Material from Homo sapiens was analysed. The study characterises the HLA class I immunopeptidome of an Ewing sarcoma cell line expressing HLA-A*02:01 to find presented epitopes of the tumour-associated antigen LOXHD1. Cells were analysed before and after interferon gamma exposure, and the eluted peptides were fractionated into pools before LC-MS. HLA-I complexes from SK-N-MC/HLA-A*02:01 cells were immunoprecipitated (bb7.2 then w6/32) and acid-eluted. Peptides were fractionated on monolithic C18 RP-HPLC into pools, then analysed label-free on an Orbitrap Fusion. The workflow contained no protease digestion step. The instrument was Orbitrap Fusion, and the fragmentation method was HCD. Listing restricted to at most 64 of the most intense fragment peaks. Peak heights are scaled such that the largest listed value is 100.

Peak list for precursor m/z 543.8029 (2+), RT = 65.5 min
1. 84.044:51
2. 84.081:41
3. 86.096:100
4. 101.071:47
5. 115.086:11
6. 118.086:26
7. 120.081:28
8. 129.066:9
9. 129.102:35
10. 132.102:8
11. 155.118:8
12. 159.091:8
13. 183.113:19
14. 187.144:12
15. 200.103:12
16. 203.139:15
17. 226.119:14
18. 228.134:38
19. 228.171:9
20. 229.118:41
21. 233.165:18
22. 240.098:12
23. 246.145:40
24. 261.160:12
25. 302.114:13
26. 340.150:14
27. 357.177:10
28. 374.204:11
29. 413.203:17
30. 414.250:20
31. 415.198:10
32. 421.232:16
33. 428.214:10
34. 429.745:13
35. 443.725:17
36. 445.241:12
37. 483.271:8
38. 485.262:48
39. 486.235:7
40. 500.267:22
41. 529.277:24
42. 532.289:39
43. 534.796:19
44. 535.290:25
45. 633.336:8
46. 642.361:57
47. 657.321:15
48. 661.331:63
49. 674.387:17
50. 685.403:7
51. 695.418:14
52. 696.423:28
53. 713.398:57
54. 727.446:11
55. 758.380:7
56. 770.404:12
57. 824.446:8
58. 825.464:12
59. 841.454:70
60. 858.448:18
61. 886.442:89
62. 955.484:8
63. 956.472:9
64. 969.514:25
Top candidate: KVWDLAQQV
How sure: 99%
Alternatives: nothing close
Mods: none
Chemical formula: C50H79N13O14
Calculated monoisotopic mass: 1085.5869 Da
Precursor mass error: +4.0 ppm
Bonds covered: 7 of 8
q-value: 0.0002
Taxon: Homo sapiens
Residues the ladder does not order: K1-V2
Fragment assignments: 84.044 (immonium Q-NH3) | 84.081 (immonium K-NH3) | 86.096 (immonium L/I) | 101.071 (immonium Q) | 118.086 (y1) | 159.091 (immonium W) | 200.103 (int(AQ)) | 228.134 (y2-H2O) | 228.171 (b2) | 229.118 (y2-NH3) | 246.145 (y2) | 302.114 (int(WD)) | 357.177 (y3-NH3) | 374.204 (y3) | 414.250 (b3) | 415.198 (int(WDL)) | 421.232 (b7^2) | 428.214 (y4-NH3) | 445.241 (y4) | 485.262 (b8^2) | 486.235 (int(WDLA)) | 529.277 (b4) | 534.796 (precursor-H2O^2) | 535.290 (precursor-NH3^2) | 642.361 (b5) | 685.403 (a6) | 713.398 (b6) | 841.454 (b7) | 969.514 (b8)
Likely also present: RLFDEPQLA [z=2] - 203.139 (y2) | 532.289 (b4) | 661.331 (b5) | 758.380 (b6) | 886.442 (b7)